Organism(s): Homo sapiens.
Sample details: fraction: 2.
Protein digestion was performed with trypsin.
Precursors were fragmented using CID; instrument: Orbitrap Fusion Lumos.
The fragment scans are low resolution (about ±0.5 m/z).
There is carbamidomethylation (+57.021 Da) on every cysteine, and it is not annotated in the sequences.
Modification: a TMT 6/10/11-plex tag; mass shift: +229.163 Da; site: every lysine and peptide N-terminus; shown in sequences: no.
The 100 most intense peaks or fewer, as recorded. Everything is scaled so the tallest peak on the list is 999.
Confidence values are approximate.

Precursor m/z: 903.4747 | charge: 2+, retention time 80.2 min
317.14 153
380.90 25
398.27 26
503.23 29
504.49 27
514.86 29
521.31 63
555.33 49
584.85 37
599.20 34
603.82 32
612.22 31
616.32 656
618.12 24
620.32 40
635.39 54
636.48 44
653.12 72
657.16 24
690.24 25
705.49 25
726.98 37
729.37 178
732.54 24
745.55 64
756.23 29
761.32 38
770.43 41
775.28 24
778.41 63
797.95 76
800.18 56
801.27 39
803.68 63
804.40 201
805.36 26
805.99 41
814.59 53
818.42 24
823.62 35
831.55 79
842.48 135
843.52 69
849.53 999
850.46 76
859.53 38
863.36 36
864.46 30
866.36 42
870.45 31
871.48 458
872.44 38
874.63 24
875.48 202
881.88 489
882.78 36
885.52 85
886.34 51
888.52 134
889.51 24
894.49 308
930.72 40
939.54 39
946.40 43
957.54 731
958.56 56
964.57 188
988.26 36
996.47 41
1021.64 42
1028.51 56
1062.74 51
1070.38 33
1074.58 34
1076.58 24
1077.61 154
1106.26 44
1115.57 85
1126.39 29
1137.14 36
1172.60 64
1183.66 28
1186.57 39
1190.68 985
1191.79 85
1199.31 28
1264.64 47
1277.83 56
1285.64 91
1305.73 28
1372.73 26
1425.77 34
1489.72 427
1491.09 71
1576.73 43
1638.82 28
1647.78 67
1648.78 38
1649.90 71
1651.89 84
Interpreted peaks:
* 521.31 = y5+
* 620.32 = y6+ +V
* 778.41 = y8+ +SA
* 849.53 = y9+ +A
* 964.57 = y10+ +D
* 1077.61 = y11+ +L
* 1190.68 = y12+ +L
* 1305.73 = y13+ +D
* 1489.72 = y15+ +PS
* 317.14 = b1+ +S
* 616.32 = b4+ +PSD
* 729.37 = b5+ +L
* 842.48 = b6+ +L
* 957.54 = b7+ +D
* 1028.51 = b8+ +A
* 1115.57 = b9+ +S
* 1186.57 = b10+ +A
* 1285.64 = b11+ +V
* 1372.73 = b12+ +S
* 503.23 = y5-H2O+
* 946.40 = y10-H2O+
* 1172.60 = y12-H2O+
* 939.54 = b7-H2O+
* 1425.77 = b13-H2O+
* 894.49 = p-H2O++
* 843.52 = b6+ isotope
* 850.46 = y9+ isotope
* 958.56 = b7+ isotope
* 1191.79 = y12+ isotope
Match: SPSDLLDASAVSATSR
Reliability: very strong
Other candidates: none
PTMs: only the fixed ones | Calculated monoisotopic mass: 1804.9370 Da | Error: -1.2 ppm | Share of listed intensity explained: 58% | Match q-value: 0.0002 | From protein: Syntaxin-10 (STX10, O60499) | Residues: 132-147 | Protein's organism: Homo sapiens | Precursor neutral mass: 1804.935 Da | Stretches of unproven order: P2-S3, A13-R16